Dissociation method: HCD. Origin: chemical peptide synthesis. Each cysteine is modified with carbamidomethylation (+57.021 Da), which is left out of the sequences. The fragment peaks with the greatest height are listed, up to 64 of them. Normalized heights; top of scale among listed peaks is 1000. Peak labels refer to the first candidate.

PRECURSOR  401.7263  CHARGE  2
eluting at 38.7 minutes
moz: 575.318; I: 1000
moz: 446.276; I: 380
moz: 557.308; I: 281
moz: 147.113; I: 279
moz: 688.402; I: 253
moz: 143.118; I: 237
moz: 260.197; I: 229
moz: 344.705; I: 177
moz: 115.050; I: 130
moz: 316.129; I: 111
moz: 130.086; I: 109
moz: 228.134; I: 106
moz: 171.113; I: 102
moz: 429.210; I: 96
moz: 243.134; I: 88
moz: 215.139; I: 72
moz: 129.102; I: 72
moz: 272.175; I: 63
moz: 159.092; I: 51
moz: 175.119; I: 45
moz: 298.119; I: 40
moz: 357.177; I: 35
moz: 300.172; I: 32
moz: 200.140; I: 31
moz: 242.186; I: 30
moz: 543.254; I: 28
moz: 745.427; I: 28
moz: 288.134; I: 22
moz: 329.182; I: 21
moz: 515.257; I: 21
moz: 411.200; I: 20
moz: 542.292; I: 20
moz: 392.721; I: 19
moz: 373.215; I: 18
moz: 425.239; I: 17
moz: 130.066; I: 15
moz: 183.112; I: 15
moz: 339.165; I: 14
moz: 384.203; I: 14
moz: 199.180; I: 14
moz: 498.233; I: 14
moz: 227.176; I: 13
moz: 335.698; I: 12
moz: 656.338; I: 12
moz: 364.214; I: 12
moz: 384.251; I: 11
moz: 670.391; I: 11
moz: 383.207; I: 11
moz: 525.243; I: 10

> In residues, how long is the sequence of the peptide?
Its length is 7 residues.

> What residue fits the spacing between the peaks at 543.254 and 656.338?
The two peaks differ by 113.084; this matches leucine or isoleucine (L/I), residue mass 113.084.

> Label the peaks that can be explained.
147.113 y1 +K, 260.197 y2 +L, 446.276 y3 +W, 575.318 y4 +E, 688.402 y5 +L, 344.705 y5^2+, 745.427 y6 +G, 373.215 y6^2+, 115.050 b2 +GG, 228.134 b3 +L, 357.177 b4 +E, 543.254 b5 +W, 656.338 b6 +L, 129.102 y1-H2O, 130.086 y1-NH3, 242.186 y2-H2O, 557.308 y4-H2O, 670.391 y5-H2O, 335.698 y5-H2O^2+, 364.214 y6-H2O^2+, 339.165 b4-H2O, 525.243 b5-H2O, 200.140 a3, 329.182 a4, 392.721 precursor-H2O^2+, 143.118 internal GL-CO, 171.113 internal GL, 215.139 internal LE-CO, 243.134 internal LE, 272.175 internal WL-CO, 288.134 internal EW-CO, 298.119 internal EW-H2O, 300.172 internal WL, 316.129 internal EW, 411.200 internal LEW-H2O, 429.210 internal LEW, 159.092 imm. W

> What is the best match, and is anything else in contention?
1. GGLEWLK, 0.99

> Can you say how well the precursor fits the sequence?
Using the theoretical m/z of 401.7265, one obtains an error of -0.6 ppm.

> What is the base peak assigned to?
The peak at m/z 575.318 is y4: the last 4 residues (EWLK), charge 1+.